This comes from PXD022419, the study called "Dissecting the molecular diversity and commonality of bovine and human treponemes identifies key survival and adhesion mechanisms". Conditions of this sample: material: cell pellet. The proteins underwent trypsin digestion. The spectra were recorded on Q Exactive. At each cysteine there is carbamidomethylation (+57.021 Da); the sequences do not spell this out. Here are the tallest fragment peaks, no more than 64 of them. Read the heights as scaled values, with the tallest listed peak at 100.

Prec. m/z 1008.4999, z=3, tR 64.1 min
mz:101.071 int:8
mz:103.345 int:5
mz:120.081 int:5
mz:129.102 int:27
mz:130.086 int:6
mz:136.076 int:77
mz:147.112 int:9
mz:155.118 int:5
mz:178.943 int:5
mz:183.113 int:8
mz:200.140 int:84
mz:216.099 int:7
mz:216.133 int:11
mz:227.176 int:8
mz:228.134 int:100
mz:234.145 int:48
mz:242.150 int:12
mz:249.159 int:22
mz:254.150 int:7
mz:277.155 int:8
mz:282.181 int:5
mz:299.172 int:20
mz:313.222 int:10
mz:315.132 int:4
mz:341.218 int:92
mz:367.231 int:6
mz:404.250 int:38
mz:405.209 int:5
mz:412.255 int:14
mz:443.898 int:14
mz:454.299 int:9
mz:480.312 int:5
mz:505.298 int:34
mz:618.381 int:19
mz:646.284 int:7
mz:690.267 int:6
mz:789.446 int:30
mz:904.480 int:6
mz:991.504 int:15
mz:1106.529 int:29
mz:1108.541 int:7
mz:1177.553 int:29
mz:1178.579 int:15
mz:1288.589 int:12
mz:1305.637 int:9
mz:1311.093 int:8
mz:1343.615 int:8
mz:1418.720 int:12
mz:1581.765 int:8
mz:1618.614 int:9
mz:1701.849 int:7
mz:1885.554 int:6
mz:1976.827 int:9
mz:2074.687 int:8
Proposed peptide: NLILASGATNSGDEVYLQADSDGNLTGLSK
Match probability: 0.99
Modified residues: none
Chemical formula: C127H207N35O50
Mass error: +1.6 ppm
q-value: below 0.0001
Precursor neutral mass: 3022.478 Da
Marked peaks:
101.071  imm Q
129.102  y1-H2O
130.086  y1-NH3
136.076  imm Y
147.112  y1
200.140  a2
216.099  int. TN
216.133  y2-H2O
227.176  int. LI
228.134  b2
234.145  y2
242.150  int. LQ
249.159  int. YL-CO
277.155  int. YL
313.222  a3
315.132  int. QAD
341.218  b3
404.250  y4
454.299  b4
505.298  y5
618.381  y6
789.446  y8
904.480  y9
991.504  y10
1106.529  y11
1288.589  y13-NH3
1305.637  y13
1418.720  y14
1581.765  y15
1701.849  b17-NH3